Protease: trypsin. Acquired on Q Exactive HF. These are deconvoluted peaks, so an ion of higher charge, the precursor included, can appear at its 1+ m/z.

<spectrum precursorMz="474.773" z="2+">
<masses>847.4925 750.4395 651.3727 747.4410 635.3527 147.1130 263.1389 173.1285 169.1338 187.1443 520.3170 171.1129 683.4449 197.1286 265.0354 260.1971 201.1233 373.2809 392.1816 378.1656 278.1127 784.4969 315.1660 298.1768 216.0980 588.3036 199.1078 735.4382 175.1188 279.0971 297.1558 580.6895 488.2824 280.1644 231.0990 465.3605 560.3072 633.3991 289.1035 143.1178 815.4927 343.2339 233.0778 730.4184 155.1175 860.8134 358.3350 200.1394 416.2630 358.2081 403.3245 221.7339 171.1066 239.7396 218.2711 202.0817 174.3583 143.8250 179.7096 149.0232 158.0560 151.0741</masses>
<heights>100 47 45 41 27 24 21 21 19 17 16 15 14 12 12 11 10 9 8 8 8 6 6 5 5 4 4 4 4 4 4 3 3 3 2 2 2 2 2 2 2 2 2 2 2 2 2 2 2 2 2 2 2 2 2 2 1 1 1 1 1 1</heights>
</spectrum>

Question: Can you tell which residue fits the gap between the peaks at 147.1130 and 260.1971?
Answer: Delta = 113.0841; match: leucine or isoleucine (L/I) (residue mass 113.0841).

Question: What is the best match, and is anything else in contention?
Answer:
  TPVYDLLK [almost certain, 99%]

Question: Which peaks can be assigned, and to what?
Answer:
- y1, 147.1130
- y2, 260.1971
- y3, 373.2809
- y5, 651.3727
- y6, 750.4395
- y7, 847.4925
- b2, 199.1078
- b3, 298.1768
- b3-18, 280.1644
- a2, 171.1129
- PV-28 internal, 169.1338
- PV internal, 197.1286
- VY internal, 263.1389
- YD internal, 279.0971
- VYD internal, 378.1656
- YDL internal, 392.1816
- PVYDL internal, 588.3036